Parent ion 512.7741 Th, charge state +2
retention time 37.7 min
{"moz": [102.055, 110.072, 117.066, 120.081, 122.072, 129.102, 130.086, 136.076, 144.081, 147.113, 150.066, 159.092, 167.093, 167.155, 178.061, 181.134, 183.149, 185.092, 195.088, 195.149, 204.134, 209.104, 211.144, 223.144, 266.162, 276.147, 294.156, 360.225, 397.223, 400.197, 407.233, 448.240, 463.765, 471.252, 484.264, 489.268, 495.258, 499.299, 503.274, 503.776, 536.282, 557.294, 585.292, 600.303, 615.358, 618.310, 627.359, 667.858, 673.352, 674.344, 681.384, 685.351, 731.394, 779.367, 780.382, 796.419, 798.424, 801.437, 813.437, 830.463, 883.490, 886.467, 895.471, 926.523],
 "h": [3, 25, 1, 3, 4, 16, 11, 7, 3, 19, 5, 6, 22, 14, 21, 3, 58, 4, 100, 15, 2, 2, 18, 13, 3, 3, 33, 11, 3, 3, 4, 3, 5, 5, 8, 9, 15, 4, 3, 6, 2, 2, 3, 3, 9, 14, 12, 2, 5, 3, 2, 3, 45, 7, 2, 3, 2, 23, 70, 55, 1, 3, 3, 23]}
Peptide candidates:
1) GHVIEEGGVK, probability 99%
Modified residues: none; Chemical formula: C44H73N13O15; Precursor mass error: -1.2 ppm; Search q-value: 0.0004; Protein: Neuronal-specific septin-3 (Septin3, Q9Z1S5); Protein positions: 109-118; Protein's organism: Mus musculus; Measured neutral mass: 1023.534 Da; Termini: one end was not made by the enzyme
Annotation: Imm-E = 102.055, Imm-H = 110.072, y1-H2O+ = 129.102, y1-NH3+ = 130.086, y1+ = 147.113, a2+ = 167.093, b2+ = 195.088, a3+ = 266.162, b3-H2O+ = 276.147, b3+ = 294.156, y4+ = 360.225, y5-H2O+ = 471.252, y9++ = 484.264, y5+ = 489.268, b5+ = 536.282, y6-H2O+ = 600.303, y6+ = 618.310, y7+ = 731.394, b8+ = 779.367, y8-NH3+ = 813.437, y8+ = 830.463

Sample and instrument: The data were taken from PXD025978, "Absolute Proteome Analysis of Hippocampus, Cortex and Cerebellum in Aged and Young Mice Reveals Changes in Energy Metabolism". The sample was sourced from Mus musculus. Protein digestion was performed with trypsin. Setup: Q Exactive HF, HCD.